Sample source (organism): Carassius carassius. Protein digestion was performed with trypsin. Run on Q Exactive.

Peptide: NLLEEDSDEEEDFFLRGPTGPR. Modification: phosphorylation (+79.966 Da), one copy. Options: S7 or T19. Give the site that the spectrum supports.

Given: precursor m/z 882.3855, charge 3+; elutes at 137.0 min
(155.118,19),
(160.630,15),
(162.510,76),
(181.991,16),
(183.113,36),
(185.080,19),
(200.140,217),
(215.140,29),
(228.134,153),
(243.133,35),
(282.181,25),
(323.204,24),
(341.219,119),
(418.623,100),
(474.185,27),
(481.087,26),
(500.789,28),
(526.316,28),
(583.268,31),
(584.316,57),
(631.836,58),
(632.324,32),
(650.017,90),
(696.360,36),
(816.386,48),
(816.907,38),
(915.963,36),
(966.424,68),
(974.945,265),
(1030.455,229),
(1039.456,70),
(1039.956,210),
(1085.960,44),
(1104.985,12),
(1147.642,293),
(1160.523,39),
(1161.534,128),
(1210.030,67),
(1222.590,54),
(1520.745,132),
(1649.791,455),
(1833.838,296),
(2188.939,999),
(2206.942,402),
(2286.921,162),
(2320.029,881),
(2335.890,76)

Agreement with y10 at 1147.642, y13 at 1520.745 and y14 at 1649.791 is found for S7 but not for T19. Result: site S7, NLLEEDS[+79.9663]DEEEDFFLRGPTGPR.

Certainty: 0.99
Fragment assignments:
- a2, 200.140
- internal LE-CO, 215.140
- b2, 228.134
- internal LE, 243.133
- b3-H2O, 323.204
- b3, 341.219
- y9^2+, 500.789
- y6, 584.316
- y11^2+, 631.836
- y12^2+, 696.360
- y14-H2O^2+, 816.386
- y16^2+, 966.424
- y17-H3PO4^2+, 974.945
- y18-H3PO4^2+, 1039.456
- y10, 1147.642
- y20-H3PO4^2+, 1160.523
- y13, 1520.745
- y14, 1649.791
- y16-H3PO4, 1833.838
- y19-H3PO4, 2206.942
- y19-H2O, 2286.921
- y20-H3PO4, 2320.029